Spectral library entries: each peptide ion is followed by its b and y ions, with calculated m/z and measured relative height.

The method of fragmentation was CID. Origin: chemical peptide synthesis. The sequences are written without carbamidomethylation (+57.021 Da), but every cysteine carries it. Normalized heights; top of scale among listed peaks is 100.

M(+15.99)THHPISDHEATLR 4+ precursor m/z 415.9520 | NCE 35
175.074 | 6% [b4³⁺];
175.119 | 6% [y1];
193.578 | 1% [b3²⁺];
195.129 | 1% [y3²⁺];
242.801 | 1% [y6³⁺];
245.120 | 1% [b6³⁺];
249.090 | 3% [b2];
262.108 | 3% [b4²⁺];
274.131 | 1% [b7³⁺];
288.203 | 4% [y2];
295.169 | 2% [y5²⁺];
310.154 | 1% [y8³⁺];
358.159 | 12% [b9³⁺];
363.698 | 1% [y6²⁺];
367.176 | 2% [b6²⁺];
380.200 | 100% [y10³⁺];
386.149 | 5% [b3];
389.251 | 28% [y3];
401.173 | 25% [b10³⁺];
410.692 | 1% [b7²⁺];
421.212 | 1% [y7²⁺];
424.852 | 5% [b11³⁺];
425.886 | 6% [y11³⁺];
458.535 | 1% [b12³⁺];
460.288 | 26% [y4];
464.728 | 14% [y8²⁺];
468.206 | 6% [b8²⁺];
471.573 | 28% [y12³⁺];
496.230 | 3% [b13³⁺];
505.255 | 17% [y13³⁺];
521.270 | 4% [y9²⁺];
523.208 | 24% [b4];
536.735 | 10% [b9²⁺];
569.796 | 20% [y10²⁺];
589.330 | 10% [y5];
601.256 | 1% [b10²⁺];
620.261 | 1% [b5];
636.775 | 1% [b11²⁺];
638.326 | 2% [y11²⁺];
687.299 | 1% [b12²⁺];
726.389 | 1% [y6];
733.345 | 1% [b6];
820.377 | 1% [b7];
841.416 | 1% [y7];
928.448 | 1% [y8];
935.404 | 1% [b8];
1041.532 | 1% [y9]

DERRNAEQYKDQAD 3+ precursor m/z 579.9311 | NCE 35
201.093 | 1% [b3²⁺];
205.082 | 3% [y2];
245.077 | 1% [b2];
279.143 | 2% [b4²⁺];
333.140 | 2% [y3];
336.165 | 4% [b5²⁺];
371.683 | 2% [b6²⁺];
401.178 | 1% [b3];
436.204 | 12% [b7²⁺];
448.167 | 6% [y4];
498.717 | 100% [y8²⁺];
500.234 | 28% [b8²⁺];
557.279 | 7% [b4];
581.765 | 1% [b9²⁺];
591.257 | 6% [y10²⁺];
645.813 | 51% [b10²⁺];
669.308 | 1% [y11²⁺];
671.322 | 1% [b5];
703.326 | 56% [b11²⁺];
739.326 | 9% [y6];
742.359 | 1% [b6];
747.358 | 2% [y12²⁺];
767.356 | 16% [b12²⁺];
802.874 | 2% [b13²⁺];
811.880 | 2% [y13²⁺];
867.384 | 4% [y7];
871.402 | 1% [b7];
996.427 | 1% [y8];
999.460 | 1% [b8];
1067.464 | 1% [y9];
1181.507 | 1% [y10]

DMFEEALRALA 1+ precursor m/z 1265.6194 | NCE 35
394.143 | 1% [b3];
430.277 | 1% [y4];
523.186 | 1% [b4];
543.361 | 1% [y5];
614.398 | 10% [y6];
652.228 | 1% [b5];
723.265 | 4% [b6];
743.441 | 13% [y7];
836.349 | 3% [b7];
872.484 | 1% [y8];
992.451 | 16% [b8];
1019.552 | 4% [y9];
1063.488 | 7% [b9];
1150.593 | 100% [y10];
1176.572 | 16% [b10]

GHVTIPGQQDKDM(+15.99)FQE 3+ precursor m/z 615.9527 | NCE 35
195.088 | 1% [b2];
276.119 | 7% [y2];
294.156 | 1% [b3];
303.174 | 1% [b6²⁺];
331.685 | 1% [b7²⁺];
395.714 | 5% [b8²⁺];
407.176 | 1% [y6²⁺];
423.187 | 4% [y3];
459.743 | 8% [b9²⁺];
464.689 | 1% [y7²⁺];
508.288 | 13% [b5];
517.257 | 3% [b10²⁺];
528.719 | 4% [y8²⁺];
570.223 | 1% [y4];
581.304 | 3% [b11²⁺];
592.748 | 1% [y9²⁺];
605.341 | 1% [b6];
621.259 | 1% [y10²⁺];
638.818 | 4% [b12²⁺];
662.362 | 2% [b7];
669.785 | 5% [y11²⁺];
685.250 | 2% [y5];
712.335 | 24% [b13²⁺];
726.327 | 1% [y12²⁺];
776.851 | 2% [y13²⁺];
785.870 | 20% [b14²⁺];
790.421 | 4% [b8];
813.345 | 2% [y6];
826.385 | 1% [y14²⁺];
849.899 | 100% [b15²⁺];
918.479 | 1% [b9];
928.372 | 4% [y7];
1033.506 | 1% [b10];
1056.430 | 2% [y8];
1241.510 | 1% [y10];
1276.628 | 1% [b12]

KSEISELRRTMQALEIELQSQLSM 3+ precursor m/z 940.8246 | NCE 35
273.150 | 1% [b5²⁺];
345.177 | 1% [b3];
350.174 | 3% [y3];
394.213 | 1% [b7²⁺];
458.261 | 1% [b4];
472.264 | 1% [b8²⁺];
478.233 | 2% [y4];
545.293 | 1% [b5];
550.315 | 2% [b9²⁺];
565.265 | 3% [y5];
666.359 | 6% [b11²⁺];
674.336 | 3% [b6];
693.324 | 4% [y6];
730.388 | 7% [b12²⁺];
765.906 | 4% [b13²⁺];
787.420 | 16% [b7];
806.408 | 10% [y7];
822.448 | 27% [b14²⁺];
886.970 | 60% [b15²⁺];
943.512 | 8% [b16²⁺];
943.521 | 8% [b8];
1008.033 | 30% [b17²⁺];
1017.527 | 2% [y17²⁺];
1048.534 | 4% [y9];
1064.575 | 58% [b18²⁺];
1074.069 | 7% [y18²⁺];
1099.622 | 4% [b9];
1128.604 | 98% [b19²⁺];
1138.590 | 2% [y19²⁺];
1172.120 | 34% [b20²⁺];
1177.577 | 4% [y10];
1182.107 | 3% [y20²⁺];
1236.150 | 100% [b21²⁺];
1238.649 | 9% [y21²⁺];
1290.661 | 2% [y11];
1292.692 | 55% [b22²⁺];
1303.170 | 5% [y22²⁺];
1331.710 | 1% [b11];
1336.208 | 6% [b23²⁺];
1346.686 | 43% [y23²⁺];
1361.698 | 1% [y12];
1459.769 | 1% [b12];
1489.757 | 1% [y13];
1530.806 | 1% [b13];
1620.797 | 1% [y14];
1643.890 | 1% [b14];
1721.845 | 1% [y15];
1772.932 | 1% [b15];
1877.946 | 1% [y16]

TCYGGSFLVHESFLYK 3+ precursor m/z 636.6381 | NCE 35
212.134 | 1% [y3²⁺];
262.086 | 7% [b2];
285.668 | 1% [y4²⁺];
310.176 | 1% [y2];
329.184 | 1% [y5²⁺];
423.260 | 1% [y3];
425.149 | 2% [b3];
462.235 | 1% [y7²⁺];
482.170 | 1% [b4];
511.769 | 1% [y8²⁺];
539.192 | 1% [b5];
568.311 | 1% [y9²⁺];
570.329 | 1% [y4];
641.845 | 1% [y10²⁺];
657.361 | 1% [y5];
669.793 | 1% [b12²⁺];
685.361 | 1% [y11²⁺];
713.872 | 4% [y12²⁺];
742.383 | 28% [y13²⁺];
743.327 | 2% [b13²⁺];
773.292 | 1% [b7];
786.403 | 1% [y6];
799.869 | 1% [b14²⁺];
823.914 | 100% [y14²⁺];
881.401 | 1% [b15²⁺];
886.376 | 1% [b8];
903.930 | 3% [y15²⁺];
923.462 | 2% [y7];
985.445 | 1% [b9];
1022.531 | 1% [y8];
1135.615 | 1% [y9];
1282.683 | 1% [y10];
1338.578 | 1% [b12];
1369.715 | 1% [y11]

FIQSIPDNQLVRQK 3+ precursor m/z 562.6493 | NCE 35
216.140 | 1% [y3²⁺];
261.160 | 21% [b2];
275.171 | 3% [y2];
322.216 | 1% [y5²⁺];
386.245 | 1% [y6²⁺];
389.218 | 11% [b3];
431.272 | 1% [y3];
443.267 | 6% [y7²⁺];
476.250 | 16% [b4];
530.341 | 1% [y4];
549.307 | 37% [y9²⁺];
589.334 | 3% [b5];
605.849 | 8% [y10²⁺];
643.425 | 1% [y5];
649.365 | 59% [y11²⁺];
686.387 | 1% [b6];
706.388 | 1% [b12²⁺];
713.394 | 100% [y12²⁺];
769.936 | 4% [y13²⁺];
770.418 | 4% [b13²⁺];
801.414 | 1% [b7];
885.526 | 1% [y7];
1097.606 | 1% [y9]

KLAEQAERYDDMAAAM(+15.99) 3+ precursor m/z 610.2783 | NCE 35
237.090 | 9% [y2];
242.186 | 1% [b2];
308.127 | 5% [y3];
313.223 | 1% [b3];
321.184 | 1% [b6²⁺];
379.165 | 2% [y4];
385.706 | 1% [b7²⁺];
442.266 | 1% [b4];
463.756 | 1% [b8²⁺];
510.205 | 1% [y5];
530.215 | 1% [y9²⁺];
545.288 | 2% [b9²⁺];
570.325 | 1% [b5];
594.737 | 1% [y10²⁺];
602.801 | 1% [b10²⁺];
625.232 | 1% [y6];
630.255 | 1% [y11²⁺];
641.362 | 1% [b6];
660.315 | 2% [b11²⁺];
694.284 | 1% [y12²⁺];
725.835 | 5% [b12²⁺];
740.259 | 1% [y7];
758.806 | 1% [y13²⁺];
761.354 | 41% [b13²⁺];
770.404 | 1% [b7];
794.324 | 1% [y14²⁺];
796.872 | 54% [b14²⁺];
832.391 | 100% [b15²⁺];
850.866 | 1% [y15²⁺];
903.322 | 1% [y8];
926.505 | 2% [b8];
1059.423 | 1% [y9];
1089.569 | 1% [b9];
1188.466 | 1% [y10];
1204.596 | 1% [b10];
1259.503 | 1% [y11];
1319.623 | 1% [b11]

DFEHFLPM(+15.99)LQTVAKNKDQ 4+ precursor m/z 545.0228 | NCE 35
211.450 | 1% [y5³⁺];
235.129 | 3% [y6³⁺];
262.103 | 1% [y2];
263.103 | 1% [b2];
265.106 | 1% [b4²⁺];
268.152 | 1% [y7³⁺];
316.672 | 1% [y5²⁺];
338.640 | 1% [b5²⁺];
344.521 | 1% [y9³⁺];
352.190 | 1% [y6²⁺];
382.216 | 2% [y10³⁺];
390.198 | 1% [y3];
392.145 | 1% [b3];
395.182 | 9% [b6²⁺];
431.227 | 1% [y11³⁺];
443.708 | 2% [b7²⁺];
452.248 | 1% [y8²⁺];
463.578 | 100% [y12³⁺];
501.273 | 2% [y13³⁺];
504.241 | 1% [y4];
516.278 | 3% [y9²⁺];
517.226 | 7% [b8²⁺];
529.204 | 9% [b4];
550.296 | 1% [y14³⁺];
558.617 | 1% [b14³⁺];
572.820 | 7% [y10²⁺];
573.768 | 8% [b9²⁺];
595.982 | 2% [y15³⁺];
596.631 | 2% [b15³⁺];
632.336 | 1% [y5];
637.797 | 1% [b10²⁺];
639.329 | 23% [b16³⁺];
646.337 | 7% [y11²⁺];
676.273 | 2% [b5];
677.672 | 1% [b17³⁺];
688.321 | 1% [b11²⁺];
694.864 | 48% [y12²⁺];
703.373 | 1% [y6];
737.855 | 1% [b12²⁺];
751.406 | 1% [y13²⁺];
773.374 | 1% [b13²⁺];
789.357 | 18% [b6];
802.442 | 1% [y7];
824.940 | 1% [y14²⁺];
837.421 | 1% [b14²⁺];
886.409 | 1% [b7];
893.469 | 1% [y15²⁺];
894.443 | 1% [b15²⁺];
903.489 | 1% [y8];
958.490 | 1% [b16²⁺];
1031.525 | 1% [y17²⁺];
1031.548 | 1% [y9];
1033.445 | 1% [b8];
1144.632 | 1% [y10];
1146.529 | 1% [b9];
1274.587 | 1% [b10]

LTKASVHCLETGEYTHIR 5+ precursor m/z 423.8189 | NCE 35
142.425 | 2% [y3³⁺];
172.121 | 1% [b3²⁺];
175.119 | 2% [y1];
176.108 | 1% [y4³⁺];
207.639 | 1% [b4²⁺];
213.135 | 3% [y3²⁺];
215.139 | 4% [b2];
230.462 | 1% [y5³⁺];
246.482 | 1% [b7³⁺];
251.155 | 1% [b5²⁺];
263.658 | 3% [y4²⁺];
273.477 | 1% [y6³⁺];
288.203 | 5% [y2];
292.484 | 5% [y7³⁺];
299.825 | 2% [b8³⁺];
326.166 | 22% [y8³⁺];
343.234 | 1% [b3];
345.190 | 14% [y5²⁺];
369.181 | 5% [y9³⁺];
369.219 | 5% [b7²⁺];
380.534 | 71% [b10³⁺];
406.875 | 1% [y10³⁺];
409.711 | 14% [y6²⁺];
414.217 | 14% [b11³⁺];
414.271 | 14% [b4];
425.262 | 1% [y3];
433.224 | 1% [b12³⁺];
438.222 | 47% [y7²⁺];
449.234 | 8% [b8²⁺];
460.219 | 3% [y11³⁺];
476.238 | 4% [b13³⁺];
488.746 | 100% [y8²⁺];
501.303 | 27% [b5];
505.776 | 28% [b9²⁺];
505.905 | 28% [y12³⁺];
526.310 | 5% [y4];
530.592 | 1% [b14³⁺];
538.928 | 2% [y13³⁺];
553.267 | 5% [y9²⁺];
564.275 | 1% [b15³⁺];
567.939 | 1% [y14³⁺];
570.298 | 34% [b10²⁺];
591.618 | 1% [y15³⁺];
600.372 | 2% [b6];
609.809 | 1% [y10²⁺];
609.961 | 1% [b16³⁺];
620.821 | 4% [b11²⁺];
634.316 | 1% [y16³⁺];
647.656 | 1% [b17³⁺];
649.332 | 2% [b12²⁺];
667.999 | 1% [y17³⁺];
689.373 | 3% [y5];
713.853 | 1% [b13²⁺];
737.430 | 1% [b7];
758.354 | 1% [y12²⁺];
795.385 | 1% [b14²⁺];
807.888 | 1% [y13²⁺];
818.416 | 1% [y6];
875.437 | 1% [y7];
897.461 | 1% [b8];
914.438 | 1% [b16²⁺];
1010.545 | 1% [b9];
1139.588 | 1% [b10]

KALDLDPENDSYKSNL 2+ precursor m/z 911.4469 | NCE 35
313.223 | 1% [b3];
333.177 | 1% [y3];
428.250 | 9% [b4];
441.732 | 1% [b8²⁺];
461.272 | 6% [y4];
535.243 | 1% [y9²⁺];
541.334 | 8% [b5];
556.267 | 1% [b10²⁺];
583.770 | 1% [y10²⁺];
599.783 | 1% [b11²⁺];
624.335 | 3% [y5];
641.283 | 1% [y11²⁺];
656.361 | 83% [b6];
681.315 | 1% [b12²⁺];
711.367 | 13% [y6];
745.362 | 1% [b13²⁺];
753.414 | 1% [b7];
755.339 | 1% [y13²⁺];
788.878 | 14% [b14²⁺];
826.394 | 3% [y7];
845.900 | 19% [b15²⁺];
847.399 | 6% [y15²⁺];
882.457 | 7% [b8];
940.437 | 5% [y8];
996.500 | 3% [b9];
1069.480 | 1% [y9];
1111.527 | 16% [b10];
1166.532 | 100% [y10];
1198.559 | 5% [b11];
1281.559 | 9% [y11];
1361.622 | 16% [b12];
1394.643 | 13% [y12];
1489.717 | 4% [b13];
1509.670 | 3% [y13];
1576.749 | 1% [b14];
1622.754 | 1% [y14];
1693.792 | 3% [y15]

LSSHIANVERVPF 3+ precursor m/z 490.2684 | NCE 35
166.086 | 5% [y1];
201.123 | 4% [b2];
213.111 | 2% [b4²⁺];
263.139 | 52% [y2];
269.653 | 1% [b5²⁺];
288.155 | 1% [b3];
305.171 | 3% [b6²⁺];
324.179 | 2% [y5²⁺];
362.193 | 18% [b7²⁺];
362.207 | 18% [y3];
373.713 | 23% [y6²⁺];
411.727 | 17% [b8²⁺];
425.214 | 4% [b4];
430.735 | 6% [y7²⁺];
466.253 | 4% [y8²⁺];
476.248 | 6% [b9²⁺];
518.309 | 25% [y4];
522.795 | 2% [y9²⁺];
538.298 | 6% [b5];
554.299 | 30% [b10²⁺];
591.325 | 2% [y10²⁺];
603.833 | 100% [b11²⁺];
609.336 | 10% [b6];
634.841 | 19% [y11²⁺];
647.351 | 87% [y5];
652.359 | 16% [b12²⁺];
678.357 | 24% [y12²⁺];
723.378 | 23% [b7];
746.420 | 17% [y6];
822.447 | 6% [b8];
860.462 | 6% [y7];
931.500 | 1% [y8];
951.489 | 1% [b9];
1044.584 | 1% [y9];
1107.591 | 1% [b10]

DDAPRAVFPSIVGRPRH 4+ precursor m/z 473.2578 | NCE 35
137.082 | 1% [y3³⁺];
156.077 | 9% [y1];
189.115 | 1% [y4³⁺];
205.119 | 1% [y3²⁺];
208.123 | 1% [y5³⁺];
231.061 | 11% [b2];
278.130 | 1% [b5²⁺];
278.840 | 1% [y7³⁺];
283.169 | 2% [y4²⁺];
302.098 | 6% [b3];
312.178 | 1% [y2];
313.648 | 3% [b6²⁺];
340.202 | 53% [y9³⁺];
361.214 | 2% [y6²⁺];
363.182 | 7% [b7²⁺];
389.224 | 16% [y10³⁺];
399.151 | 1% [b4];
409.231 | 7% [y3];
436.717 | 31% [b8²⁺];
445.926 | 1% [y12³⁺];
461.272 | 11% [y8²⁺];
485.243 | 1% [b9²⁺];
497.960 | 3% [y13³⁺];
509.799 | 100% [y9²⁺];
528.759 | 2% [b10²⁺];
530.311 | 60% [y14³⁺];
553.990 | 1% [y15³⁺];
565.332 | 3% [y4];
578.985 | 8% [b16³⁺];
583.333 | 31% [y10²⁺];
585.301 | 4% [b11²⁺];
592.332 | 36% [y16³⁺];
622.353 | 1% [y5];
626.289 | 2% [b6];
632.867 | 1% [y11²⁺];
634.835 | 3% [b12²⁺];
663.346 | 1% [b13²⁺];
668.386 | 1% [y12²⁺];
721.422 | 1% [y6];
725.358 | 10% [b7];
741.397 | 1% [b14²⁺];
746.436 | 3% [y13²⁺];
830.481 | 1% [y15²⁺];
834.506 | 1% [y7];
872.426 | 7% [b8];
1056.511 | 1% [b10];
1169.595 | 1% [b11]